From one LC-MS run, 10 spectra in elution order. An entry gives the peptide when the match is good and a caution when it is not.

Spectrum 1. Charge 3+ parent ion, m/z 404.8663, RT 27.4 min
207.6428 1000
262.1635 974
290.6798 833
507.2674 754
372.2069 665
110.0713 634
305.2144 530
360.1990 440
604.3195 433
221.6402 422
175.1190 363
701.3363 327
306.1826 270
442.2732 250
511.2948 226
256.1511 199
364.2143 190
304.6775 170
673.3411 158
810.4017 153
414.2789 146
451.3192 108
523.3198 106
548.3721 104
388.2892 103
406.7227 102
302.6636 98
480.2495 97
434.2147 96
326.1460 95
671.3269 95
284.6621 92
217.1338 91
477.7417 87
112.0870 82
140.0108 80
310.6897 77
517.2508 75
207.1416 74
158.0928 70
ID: [+304.2071]-HS[+79.9663]PFGQR
How sure: 0.99
Theoretical neutral mass: 1211.5773 Da | Intensity explained: 53% | Cleavages seen: 5 of 6 | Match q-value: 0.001
Interpreted peaks:
y4+	507.2674
precursor-H3PO4+++	372.2069
imm. H	110.0713
intact tag	305.2144
y3+	360.1990
y5+	604.3195
b1++	221.6402
y1+	175.1190
b1+	442.2732
b2-H3PO4+	511.2948
b2-H3PO4++	256.1511
b3-H3PO4++	304.6775
y6-H3PO4+	673.3411
a1+	414.2789
b5-H3PO4++	406.7227
y5++	302.6636
imm. R-NH3	112.0870
y1-NH3+	158.0928

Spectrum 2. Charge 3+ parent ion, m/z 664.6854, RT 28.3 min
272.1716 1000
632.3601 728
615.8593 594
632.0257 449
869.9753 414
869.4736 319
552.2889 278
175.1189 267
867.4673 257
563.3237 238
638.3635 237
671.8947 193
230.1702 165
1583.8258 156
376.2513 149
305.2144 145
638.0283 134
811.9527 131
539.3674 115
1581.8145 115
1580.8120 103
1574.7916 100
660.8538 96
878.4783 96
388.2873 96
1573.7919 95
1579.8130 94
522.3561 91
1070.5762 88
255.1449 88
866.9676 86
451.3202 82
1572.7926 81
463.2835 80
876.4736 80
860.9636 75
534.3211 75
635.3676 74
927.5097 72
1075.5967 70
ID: [+304.2071]-ASATSTSK[+304.2071]PNS[+79.9663]PR
How sure: 0.99
Theoretical neutral mass: 1991.0334 Da | Intensity explained: 47% | Cleavages seen: 7 of 12 | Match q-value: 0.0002
Interpreted peaks:
y2+	272.1716
precursor-H3PO4+++ 13C	632.3601
precursor-H3PO4+++	632.0257
y5-H3PO4+	552.2889
y1+	175.1189
b8++	671.8947
b1+	376.2513
intact tag	305.2144
b11-H3PO4++	811.9527
y2-NH3+	255.1449
b2+	463.2835
b3+	534.3211
b4+	635.3676

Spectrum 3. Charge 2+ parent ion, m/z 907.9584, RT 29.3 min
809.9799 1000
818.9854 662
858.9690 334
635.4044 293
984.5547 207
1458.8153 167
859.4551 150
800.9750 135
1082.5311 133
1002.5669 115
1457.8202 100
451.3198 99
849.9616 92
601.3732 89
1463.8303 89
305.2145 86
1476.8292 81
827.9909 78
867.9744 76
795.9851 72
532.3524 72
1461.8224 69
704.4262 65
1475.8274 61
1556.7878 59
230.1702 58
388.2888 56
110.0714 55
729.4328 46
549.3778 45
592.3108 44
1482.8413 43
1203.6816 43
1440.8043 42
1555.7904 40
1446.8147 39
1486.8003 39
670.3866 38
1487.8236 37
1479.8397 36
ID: [+304.2071]-ARS[+79.9663]QSVS[+79.9663]PSK[+304.2071]
How sure: 0.80
Other possibilities: [+304.2071]-ARSQS[+79.9663]VS[+79.9663]PSK[+304.2071] (0.15)
The doubt is over which residue is modified.
Interpreted peaks, taking the likeliest candidate:
precursor-H3PO4++	858.9690
y3+	635.4044
b7-H3PO4+	1082.5311
y1+	451.3198
b3-H3PO4+	601.3732
intact tag	305.2145
b2+	532.3524
y4-H3PO4+	704.4262
b4-H3PO4+	729.4328

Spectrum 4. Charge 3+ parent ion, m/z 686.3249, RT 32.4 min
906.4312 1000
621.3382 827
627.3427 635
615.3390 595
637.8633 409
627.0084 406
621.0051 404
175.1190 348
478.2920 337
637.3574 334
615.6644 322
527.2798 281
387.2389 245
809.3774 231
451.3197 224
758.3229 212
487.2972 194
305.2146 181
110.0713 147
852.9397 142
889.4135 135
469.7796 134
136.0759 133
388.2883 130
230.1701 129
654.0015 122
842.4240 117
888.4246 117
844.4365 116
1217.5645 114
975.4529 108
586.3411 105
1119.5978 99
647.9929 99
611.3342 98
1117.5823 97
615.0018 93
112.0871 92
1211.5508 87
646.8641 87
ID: [+304.2071]-RRSS[+79.9663]LS[+79.9663]PPSSAYER
How sure: 0.50
Other possibilities: [+304.2071]-RRS[+79.9663]SLS[+79.9663]PPSSAYER (0.35)
The doubt is over which residue is modified.
Interpreted peaks, taking the likeliest candidate:
y8+	906.4312
y1+	175.1190
b6-H3PO4++	527.2798
b4-H3PO4++	387.2389
y7+	809.3774
intact tag	305.2146
y8-NH3+	889.4135
imm. Y	136.0759
y8-H2O+	888.4246
y9-H3PO4+	975.4529
imm. R-NH3	112.0871

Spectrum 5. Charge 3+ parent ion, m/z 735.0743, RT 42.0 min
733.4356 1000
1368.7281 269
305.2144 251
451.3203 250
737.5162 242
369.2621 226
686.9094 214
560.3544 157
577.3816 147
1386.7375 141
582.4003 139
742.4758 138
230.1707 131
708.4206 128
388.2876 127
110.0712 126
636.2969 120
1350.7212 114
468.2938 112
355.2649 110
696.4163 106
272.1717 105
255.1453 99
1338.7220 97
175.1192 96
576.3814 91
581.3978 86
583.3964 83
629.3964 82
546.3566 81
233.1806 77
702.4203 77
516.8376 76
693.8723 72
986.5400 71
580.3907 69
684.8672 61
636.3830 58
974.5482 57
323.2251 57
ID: [+304.2071]-K[+304.2071]PPTSPSS[+79.9663]PPAPVPR
How sure: 0.90
Other possibilities: [+304.2071]-K[+304.2071]PPTSPS[+79.9663]SPPAPVPR (0.10)
The doubt is over which residue is modified.
Theoretical neutral mass: 2202.2059 Da | Intensity explained: 54% | Cleavages seen: 8 of 14
Interpreted peaks, taking the likeliest candidate:
y7+	733.4356
y14-H3PO4+	1368.7281
intact tag	305.2144
b1+	737.5162
b1++	369.2621
b8-H3PO4++	686.9094
b5++	560.3544
y4+	468.2938
y2+	272.1717
y2-NH3+	255.1453
y1+	175.1192
precursor-H3PO4+++	702.4203
b4++	516.8376
y10-H3PO4+	986.5400
y14-H3PO4++	684.8672
y6+	636.3830

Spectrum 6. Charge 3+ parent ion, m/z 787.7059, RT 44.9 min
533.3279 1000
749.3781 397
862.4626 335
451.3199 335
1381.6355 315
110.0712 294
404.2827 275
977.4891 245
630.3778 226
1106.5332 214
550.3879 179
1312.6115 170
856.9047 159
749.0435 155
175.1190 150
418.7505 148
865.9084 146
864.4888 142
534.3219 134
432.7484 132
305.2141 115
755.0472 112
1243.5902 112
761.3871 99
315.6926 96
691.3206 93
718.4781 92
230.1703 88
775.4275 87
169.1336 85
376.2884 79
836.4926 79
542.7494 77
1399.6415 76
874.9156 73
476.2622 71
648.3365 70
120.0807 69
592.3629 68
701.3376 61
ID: [+304.2071]-VEPPHSS[+79.9663]HEDLTDGLSTR
How sure: 0.95
Theoretical neutral mass: 2360.0970 Da | Intensity explained: 64% | Cleavages seen: 12 of 17 | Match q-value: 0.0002
Interpreted peaks:
b2+	533.3279
y7+	749.3781
y8+	862.4626
imm. H	110.0712
b1+	404.2827
y9+	977.4891
b3+	630.3778
y10+	1106.5332
y12-H3PO4+	1312.6115
y1+	175.1190
b5+	864.4888
b5++	432.7484
intact tag	305.2141
precursor-H3PO4+++	755.0472
y11+	1243.5902
a1+	376.2884
a5+	836.4926
y13-H3PO4+	1399.6415
b6++	476.2622
y6+	648.3365
b10-H3PO4++	701.3376

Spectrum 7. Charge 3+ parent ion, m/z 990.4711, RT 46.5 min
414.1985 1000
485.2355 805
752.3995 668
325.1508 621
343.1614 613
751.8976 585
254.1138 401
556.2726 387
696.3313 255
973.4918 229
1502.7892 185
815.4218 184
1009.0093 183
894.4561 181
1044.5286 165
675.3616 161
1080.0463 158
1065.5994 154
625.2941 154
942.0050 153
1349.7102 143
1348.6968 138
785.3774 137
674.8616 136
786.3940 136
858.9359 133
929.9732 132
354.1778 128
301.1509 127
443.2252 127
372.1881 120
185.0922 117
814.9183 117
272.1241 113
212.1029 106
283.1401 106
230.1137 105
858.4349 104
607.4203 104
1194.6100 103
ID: [+42.0106]-AASAAAASAAAASAASGS[+79.9663]PGPGEGSAGGEK[+304.2071]R
How sure: 0.85
Theoretical neutral mass: 2968.3848 Da | Intensity explained: 77% | Cleavages seen: 11 of 30
Interpreted peaks:
b5+	414.1985
b6+	485.2355
y13++ 13C	752.3995
b4-H2O+	325.1508
b4+	343.1614
y13++	751.8976
b3-H2O+	254.1138
b7+	556.2726
b9-H2O+	696.3313
y13+	1502.7892
y15-H3PO4++ 13C	815.4218
y11++ 13C	675.3616
y8+	1065.5994
b8-H2O+	625.2941
b10+	785.3774
y11++	674.8616
y16-H3PO4++ 13C	858.9359
int ASAA	301.1509
b2+	185.0922
y15-H3PO4++	814.9183
b3+	272.1241
int GPG	212.1029
int ASA	230.1137
y16-H3PO4++	858.4349
y2+	607.4203

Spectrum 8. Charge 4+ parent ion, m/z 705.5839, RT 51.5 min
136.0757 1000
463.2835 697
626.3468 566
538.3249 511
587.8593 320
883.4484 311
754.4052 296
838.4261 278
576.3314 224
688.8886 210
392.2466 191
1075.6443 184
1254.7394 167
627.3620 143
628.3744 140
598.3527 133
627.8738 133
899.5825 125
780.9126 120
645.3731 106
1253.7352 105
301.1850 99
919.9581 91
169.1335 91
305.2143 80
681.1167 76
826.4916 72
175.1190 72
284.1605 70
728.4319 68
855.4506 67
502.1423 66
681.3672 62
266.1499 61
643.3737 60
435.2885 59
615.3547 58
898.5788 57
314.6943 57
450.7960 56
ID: [+304.2071]-SAYQEYDS[+79.9663]DSDVPEELK[+304.2071]R
How sure: 0.85
Theoretical neutral mass: 2818.3195 Da | Intensity explained: 73% | Cleavages seen: 10 of 17
Interpreted peaks:
imm. Y	136.0757
b2+	463.2835
b3+	626.3468
y6++	538.3249
y7++	587.8593
b5+	883.4484
b4+	754.4052
y12-H3PO4++	838.4261
y9++	688.8886
b1+	392.2466
y6+	1075.6443
a3+	598.3527
y11-H3PO4++	780.9126
y8++	645.3731
y13-H3PO4++	919.9581
intact tag	305.2143
y1+	175.1190
a5+	855.4506
a2+	435.2885

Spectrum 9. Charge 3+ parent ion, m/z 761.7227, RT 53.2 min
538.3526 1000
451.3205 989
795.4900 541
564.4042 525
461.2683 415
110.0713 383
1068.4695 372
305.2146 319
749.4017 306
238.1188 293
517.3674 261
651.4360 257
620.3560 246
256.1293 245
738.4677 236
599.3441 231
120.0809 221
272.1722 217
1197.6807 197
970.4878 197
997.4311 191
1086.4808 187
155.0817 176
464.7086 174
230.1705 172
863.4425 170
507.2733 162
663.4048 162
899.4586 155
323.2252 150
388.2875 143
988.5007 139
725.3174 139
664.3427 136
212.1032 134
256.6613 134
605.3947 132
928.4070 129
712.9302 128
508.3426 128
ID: [+304.2071]-SS[+79.9663]PSNASAPGTFGSLSK[+304.2071]
How sure: 0.85
Other possibilities: [+304.2071]-S[+79.9663]SPSNASAPGTFGSLSK[+304.2071] (0.10)
The doubt is over which residue is modified.
Theoretical neutral mass: 2282.1441 Da | Intensity explained: 60% | Cleavages seen: 7 of 16 | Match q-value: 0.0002
Interpreted peaks, taking the likeliest candidate:
y2+	538.3526
y1+	451.3205
y5+	795.4900
b2-H3PO4+	461.2683
b8-H2O+	1068.4695
intact tag	305.2146
int SAP-H2O	238.1188
y3+	651.4360
int SAP	256.1293
y4+	738.4677
y9++	599.3441
imm. F	120.0809
y9+	1197.6807
b7-H2O+	997.4311
b8+	1086.4808
int PG	155.0817
b8-H3PO4+	988.5007
b4-H2O+	725.3174
b6+	928.4070

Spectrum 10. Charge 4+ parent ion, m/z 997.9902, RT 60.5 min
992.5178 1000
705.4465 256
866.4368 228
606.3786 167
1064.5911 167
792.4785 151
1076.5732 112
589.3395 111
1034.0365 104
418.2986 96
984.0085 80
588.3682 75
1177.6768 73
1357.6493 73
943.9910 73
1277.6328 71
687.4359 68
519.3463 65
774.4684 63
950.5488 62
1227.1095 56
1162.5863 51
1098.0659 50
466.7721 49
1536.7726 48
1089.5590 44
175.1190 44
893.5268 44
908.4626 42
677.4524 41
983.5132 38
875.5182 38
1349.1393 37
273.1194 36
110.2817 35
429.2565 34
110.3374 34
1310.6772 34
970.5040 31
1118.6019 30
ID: [+304.2071]-ITSVSTGNLC[+57.0215]TEEQT[+79.9663]PPPRPEAYPIPTQTYTR
How sure: 0.99
Theoretical neutral mass: 3987.9250 Da | Intensity explained: 87% | Cleavages seen: 16 of 31
Interpreted peaks:
y17++	992.5178
b4+	705.4465
y7+	866.4368
b3+	606.3786
b8+	1064.5911
b5+	792.4785
y9+	1076.5732
y18-H3PO4++	1034.0365
b1+	418.2986
y17-NH3++	984.0085
b3-H2O+	588.3682
b9+	1177.6768
y23-H3PO4++	1357.6493
y16++	943.9910
y22-H3PO4++	1277.6328
b4-H2O+	687.4359
b2+	519.3463
b5-H2O+	774.4684
b7+	950.5488
y20-H3PO4++	1162.5863
y19-H3PO4++	1098.0659
y13+	1536.7726
y1+	175.1190
b6+	893.5268
a4+	677.4524
y17-H2O++	983.5132
b6-H2O+	875.5182
int TGN	273.1194
y11+	1310.6772

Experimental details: The sample was taken from Homo sapiens. Conditions of this sample: strain: HEC-50B; material: cells; time: 12 days culture; extract: phosphopeptides (Fe-NTA enrichment); mixed conditions: wild type and MAPK14 knockout, 2D monolayer and 3D spheroid; fraction: 4. Proteolysis: trypsin. Precursors were fragmented using HCD; instrument: Orbitrap Exploris 480.